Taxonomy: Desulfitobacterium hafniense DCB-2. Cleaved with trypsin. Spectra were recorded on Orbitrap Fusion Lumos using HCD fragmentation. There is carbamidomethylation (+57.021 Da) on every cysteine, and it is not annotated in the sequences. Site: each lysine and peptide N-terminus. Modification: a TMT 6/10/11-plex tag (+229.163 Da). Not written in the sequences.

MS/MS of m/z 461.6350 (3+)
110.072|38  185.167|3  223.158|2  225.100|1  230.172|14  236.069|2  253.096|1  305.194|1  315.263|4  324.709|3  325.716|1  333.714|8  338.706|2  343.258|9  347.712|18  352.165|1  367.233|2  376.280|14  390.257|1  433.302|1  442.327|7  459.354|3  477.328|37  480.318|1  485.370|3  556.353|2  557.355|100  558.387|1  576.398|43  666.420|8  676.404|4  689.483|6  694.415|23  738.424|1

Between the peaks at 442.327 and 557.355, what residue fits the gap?
The spacing of 115.028 matches aspartate (D), whose residue mass is 115.027.

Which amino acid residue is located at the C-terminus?
It is lysine (K).

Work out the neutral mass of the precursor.
Computed: 1381.883 Da. Method: (m/z − 1.00728) × 3.

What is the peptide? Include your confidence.
IVDHIVTK
Probability correct: 0.99

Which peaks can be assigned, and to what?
{"110.072": "immonium H", "225.100": "int(DH-CO)", "230.172": "whole tag", "253.096": "int(DH)", "315.263": "a1", "338.706": "b4-H2O++", "343.258": "b1", "347.712": "b4++", "352.165": "int(VDH)", "376.280": "y1", "442.327": "b2", "477.328": "y2", "557.355": "b3", "558.387": "y3-H2O", "576.398": "y3", "666.420": "a4", "676.404": "b4-H2O", "689.483": "y4", "694.415": "b4"}

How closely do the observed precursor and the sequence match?
The expected m/z is 461.6306, making the error +9.6 ppm.

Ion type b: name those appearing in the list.
b1, b2, b3 and b4.